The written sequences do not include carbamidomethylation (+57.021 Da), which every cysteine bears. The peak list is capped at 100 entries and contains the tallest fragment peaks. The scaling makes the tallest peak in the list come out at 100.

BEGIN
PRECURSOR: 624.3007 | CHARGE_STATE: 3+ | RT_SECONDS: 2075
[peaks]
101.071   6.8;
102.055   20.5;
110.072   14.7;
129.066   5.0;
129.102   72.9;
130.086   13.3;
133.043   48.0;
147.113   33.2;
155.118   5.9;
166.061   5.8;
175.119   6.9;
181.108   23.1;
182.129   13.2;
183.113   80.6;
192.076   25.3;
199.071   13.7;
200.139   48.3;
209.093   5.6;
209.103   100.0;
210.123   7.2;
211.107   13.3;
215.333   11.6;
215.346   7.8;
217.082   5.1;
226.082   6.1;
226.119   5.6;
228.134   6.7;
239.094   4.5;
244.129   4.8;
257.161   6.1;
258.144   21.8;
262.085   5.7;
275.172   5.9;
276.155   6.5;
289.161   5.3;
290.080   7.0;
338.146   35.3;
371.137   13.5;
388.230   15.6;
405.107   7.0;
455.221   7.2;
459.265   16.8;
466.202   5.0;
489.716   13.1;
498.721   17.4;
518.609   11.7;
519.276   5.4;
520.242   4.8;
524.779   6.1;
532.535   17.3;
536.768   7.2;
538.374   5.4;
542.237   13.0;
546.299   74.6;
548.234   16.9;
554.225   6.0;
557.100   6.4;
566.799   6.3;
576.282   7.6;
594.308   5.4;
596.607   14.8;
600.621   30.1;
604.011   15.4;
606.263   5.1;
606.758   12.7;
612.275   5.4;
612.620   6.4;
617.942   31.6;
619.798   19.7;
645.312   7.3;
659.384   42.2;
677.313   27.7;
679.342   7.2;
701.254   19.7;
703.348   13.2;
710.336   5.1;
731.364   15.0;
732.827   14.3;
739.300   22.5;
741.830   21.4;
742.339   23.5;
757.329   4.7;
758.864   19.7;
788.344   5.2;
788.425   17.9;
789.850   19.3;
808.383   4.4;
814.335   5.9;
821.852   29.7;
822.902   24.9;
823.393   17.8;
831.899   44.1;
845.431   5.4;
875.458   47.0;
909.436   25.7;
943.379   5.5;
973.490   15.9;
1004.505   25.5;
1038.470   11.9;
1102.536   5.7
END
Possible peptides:
- AHEQSADKESELSAVNR, 99%
Elemental formula: C75H123N25O31 | Precursor mass error: -0.8 ppm | Explained intensity: 44% | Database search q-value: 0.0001 | Protein's organism: Mus musculus | Order not fixed by the main ion series: S5-D7
Peaks accounted for:
b2 209.103
y5 546.299
y8 875.458
y15^2 831.899
y6 659.384
b3 338.146
y16^3 600.621
y9 1004.505
y15-H2O^2 822.902
b14^2 742.339
a2 181.108
b7 739.300
int SAV 258.144
immonium E 102.055
y14-NH3^2 758.864
y7 788.425
y15-NH3^2 823.393
b9^2 498.721
y4 459.265
y3 388.230
immonium H 110.072
y13^2 703.348
b9-H2O^2 489.716
b10^2 542.237
b11^2 606.758
y1 175.119
immonium Q 101.071
y10^2 566.799
y2 289.161
b6-H2O 606.263
b4 466.202
Further peaks fit a co-eluting peptide: QVCEDSLETEKM[Oxidation]EQK (3+), giving y1 147.113, b2 228.134, y2 275.172, y5 679.342, y6 808.383, y7 909.436, y8 1038.470

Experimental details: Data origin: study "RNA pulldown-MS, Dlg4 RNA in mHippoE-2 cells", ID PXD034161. Material from Mus musculus was analysed. The study seeks RNA-binding proteins that prefer m6A-modified RNA, using a biotinylated RNA bait from a known m6A site in the Dlg4 (PSD-95) mRNA 3'-UTR. Lysates of a mouse hippocampal cell line were pulled down with m6A-RNA, unmodified A-RNA or no RNA, and the eluates were compared by proteomics. Proteins were proteolysed with trypsin. Spectra were acquired on Q Exactive HF.